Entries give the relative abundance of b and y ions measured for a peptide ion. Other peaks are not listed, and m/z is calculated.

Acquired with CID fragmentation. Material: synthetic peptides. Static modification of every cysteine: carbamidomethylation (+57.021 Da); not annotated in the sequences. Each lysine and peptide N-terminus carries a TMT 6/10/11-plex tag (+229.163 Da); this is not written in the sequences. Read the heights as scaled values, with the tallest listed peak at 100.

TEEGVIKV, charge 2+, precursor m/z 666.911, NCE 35
331.218 15 b(1)
460.260 31 b(2)
475.344 32 y(2)
588.428 33 y(3)
589.303 72 b(3)
608.371 100 b(7)(2+)
646.325 19 b(4)
687.497 4 y(4)
744.518 32 y(5)
745.393 77 b(5)
858.477 17 b(6)
873.561 17 y(6)
1002.603 6 y(7)

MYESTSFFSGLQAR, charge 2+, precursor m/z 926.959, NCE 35
361.211 36 b(1)
374.215 4 y(3)
487.299 3 y(4)
506.764 1 y(9)(2+)
524.274 37 b(2)
544.320 13 y(5)
631.352 21 y(6)
653.317 70 b(3)
740.349 26 b(4)
778.421 32 y(7)
841.396 31 b(5)
928.428 6 b(6)
1012.521 45 y(9)
1075.497 27 b(7)
1113.569 34 y(10)
1200.601 100 y(11)
1222.565 32 b(8)
1309.597 16 b(9)
1329.643 44 y(12)
1366.619 16 b(10)
1479.703 15 b(11)
1492.707 63 y(13)
1607.761 10 b(12)
1678.798 16 b(13)

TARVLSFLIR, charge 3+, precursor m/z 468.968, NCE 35
175.119 29 y(1)
279.682 34 b(3)(2+)
288.203 6 y(2)
329.216 4 b(4)(2+)
331.218 4 b(1)
385.758 5 b(5)(2+)
401.287 14 y(3)
402.255 13 b(2)
429.274 9 b(6)(2+)
502.808 36 b(7)(2+)
537.843 7 y(9)(2+)
548.355 20 y(4)
559.350 100 b(8)(2+)
615.892 94 b(9)(2+)
635.388 46 y(5)
748.472 16 y(6)
847.540 13 y(7)
857.541 1 b(6)
1004.609 5 b(7)
1074.678 1 y(9)
1117.693 9 b(8)

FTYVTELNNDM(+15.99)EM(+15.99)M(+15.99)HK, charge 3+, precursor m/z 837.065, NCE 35
376.276 100 y(1)
377.239 33 b(1)
478.286 67 b(2)
513.335 67 y(2)
542.245 67 y(6)(2+)
641.350 67 b(3)
713.802 33 y(9)(2+)
740.418 100 b(4)
770.344 67 y(10)(2+)
807.405 33 y(4)
970.508 100 b(6)
1067.460 33 b(15)(2+)
1083.592 67 b(7)
1197.635 33 b(8)
1426.596 100 y(9)

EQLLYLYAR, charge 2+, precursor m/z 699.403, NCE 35
246.156 4 y(2)
343.187 31 y(5)(2+)
359.213 43 b(1)
409.219 11 y(3)
487.271 45 b(2)
522.303 14 y(4)
600.355 47 b(3)
685.367 36 y(5)
713.440 78 b(4)
798.451 38 y(6)
876.503 100 b(5)
911.535 30 y(7)
989.587 84 b(6)
1039.594 61 y(8)
1152.650 33 b(7)
1223.687 35 b(8)